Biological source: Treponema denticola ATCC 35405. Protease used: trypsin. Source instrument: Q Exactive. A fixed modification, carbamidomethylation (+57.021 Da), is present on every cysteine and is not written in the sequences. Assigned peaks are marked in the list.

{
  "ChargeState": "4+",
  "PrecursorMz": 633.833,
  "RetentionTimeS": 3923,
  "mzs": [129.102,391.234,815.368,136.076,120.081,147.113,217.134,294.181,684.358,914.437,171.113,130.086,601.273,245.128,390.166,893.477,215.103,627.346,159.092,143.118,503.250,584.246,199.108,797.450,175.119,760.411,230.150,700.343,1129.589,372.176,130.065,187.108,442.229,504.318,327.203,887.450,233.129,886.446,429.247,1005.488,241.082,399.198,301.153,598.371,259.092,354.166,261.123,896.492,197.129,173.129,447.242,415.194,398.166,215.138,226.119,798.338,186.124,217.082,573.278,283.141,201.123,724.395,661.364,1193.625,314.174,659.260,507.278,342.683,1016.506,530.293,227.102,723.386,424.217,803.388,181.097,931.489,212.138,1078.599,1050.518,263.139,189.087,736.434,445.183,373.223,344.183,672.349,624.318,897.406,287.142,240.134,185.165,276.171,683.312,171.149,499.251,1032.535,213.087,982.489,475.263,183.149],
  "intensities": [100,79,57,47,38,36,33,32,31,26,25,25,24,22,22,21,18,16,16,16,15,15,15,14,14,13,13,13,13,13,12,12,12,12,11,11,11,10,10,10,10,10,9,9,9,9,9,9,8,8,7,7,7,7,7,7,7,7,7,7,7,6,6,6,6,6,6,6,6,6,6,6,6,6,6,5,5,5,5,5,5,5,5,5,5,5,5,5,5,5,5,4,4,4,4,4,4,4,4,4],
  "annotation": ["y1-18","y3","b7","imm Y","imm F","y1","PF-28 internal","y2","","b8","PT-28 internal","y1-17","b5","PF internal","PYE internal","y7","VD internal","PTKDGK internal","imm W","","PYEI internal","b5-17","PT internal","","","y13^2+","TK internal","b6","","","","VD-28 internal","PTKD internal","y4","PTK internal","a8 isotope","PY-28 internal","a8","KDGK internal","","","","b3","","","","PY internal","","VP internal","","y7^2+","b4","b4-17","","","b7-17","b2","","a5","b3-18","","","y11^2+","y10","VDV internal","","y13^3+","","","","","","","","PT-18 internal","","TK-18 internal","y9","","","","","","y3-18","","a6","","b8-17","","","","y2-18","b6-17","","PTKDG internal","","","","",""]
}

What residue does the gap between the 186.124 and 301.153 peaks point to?
gap=115.029; residue=aspartate (D); residue mass=115.027

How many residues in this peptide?
22 residues.

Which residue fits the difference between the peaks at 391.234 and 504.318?
gap=113.084; residue=leucine or isoleucine (L/I); residue mass=113.084

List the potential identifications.
#1 KGDNWVDVVPTKDGKPYEIPFK (secure, 99%)

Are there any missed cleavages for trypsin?
Yes, 2; the enzyme did not cut after K1 and K12.

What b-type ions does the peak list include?
b2, b3, b4, b5, b6, b7 and b8.

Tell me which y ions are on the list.
y1, y2, y3, y4, y7, y9, y10, y11 and y13.

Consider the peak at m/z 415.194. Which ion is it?
Ion b4 is the peak at m/z 415.194: the first 4 residues (KGDN), charge 1+.